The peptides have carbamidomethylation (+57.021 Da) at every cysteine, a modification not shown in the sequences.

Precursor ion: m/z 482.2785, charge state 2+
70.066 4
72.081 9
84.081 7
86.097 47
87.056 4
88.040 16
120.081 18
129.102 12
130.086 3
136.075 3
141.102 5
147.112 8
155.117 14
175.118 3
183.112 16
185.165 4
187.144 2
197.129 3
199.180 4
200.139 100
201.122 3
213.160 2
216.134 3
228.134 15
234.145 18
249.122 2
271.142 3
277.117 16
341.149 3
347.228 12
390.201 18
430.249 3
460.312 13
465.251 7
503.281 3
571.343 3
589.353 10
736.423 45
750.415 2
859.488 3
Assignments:
147.112,y1 +K
234.145,y2 +S
347.228,y3 +L
460.312,y4 +L
589.353,y5 +E
736.423,y6 +F
228.134,b2 +NI
129.102,y1-18
130.086,y1-17
216.134,y2-18
571.343,y5-18
87.056,a1
200.139,a2
183.112,int. LS-18
201.122,int. LS
249.122,int. FE-28
277.117,int. FE
390.201,int. IFE
503.281,int. IFEL
84.081,imm(K-17)
86.097,imm(L/I)
120.081,imm(F)
Candidates: {"NIFELLSK": "99%"}
Modified residues: none | Formula: C45H74N10O13 | Error: -1.3 ppm | Explained intensity: 81% | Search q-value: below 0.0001 | Species: Nasonia vitripennis | Order not fixed by the main ion series: N1-I2

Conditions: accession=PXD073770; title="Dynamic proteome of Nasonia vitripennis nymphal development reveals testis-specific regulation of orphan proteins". The sample material stems from Nasonia vitripennis. The protease used was trypsin. Recorded on Q Exactive HF.